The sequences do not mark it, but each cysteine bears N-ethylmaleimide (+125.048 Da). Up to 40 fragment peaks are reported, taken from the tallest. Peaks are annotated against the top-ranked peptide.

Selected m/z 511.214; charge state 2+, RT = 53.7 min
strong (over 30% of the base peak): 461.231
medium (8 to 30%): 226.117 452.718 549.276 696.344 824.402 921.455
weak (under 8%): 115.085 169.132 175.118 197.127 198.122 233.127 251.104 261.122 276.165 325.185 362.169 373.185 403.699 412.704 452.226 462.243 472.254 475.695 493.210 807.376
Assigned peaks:
175.118  y1 +R
475.695  y7++
Proposed peptides:
  APDMMDWR | 90%
Formula: C43H64N12O13S2
Calculated monoisotopic mass: 1020.4157 Da
Intensity explained: 1%
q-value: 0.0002
Observed mass: 1020.413 Da
Apparently also in the isolation window: VPQFSWTR (2+, m/z 510.77): b2 197.127, y2 276.165, b3 325.185, y3 462.243, b4 472.254, y4 549.276, y5 696.344, y6 824.402, y7 921.455

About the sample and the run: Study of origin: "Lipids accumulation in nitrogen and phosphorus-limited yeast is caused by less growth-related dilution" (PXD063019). Species listed for the study: Yarrowia lipolytica and Rhodotorula toruloides. Sample details: strain: IFO0880; material: cells; method: label-free data-dependent acquisition, Orbitrap Fusion Lumos. Proteins were digested with trypsin. Spectra were acquired by HCD fragmentation.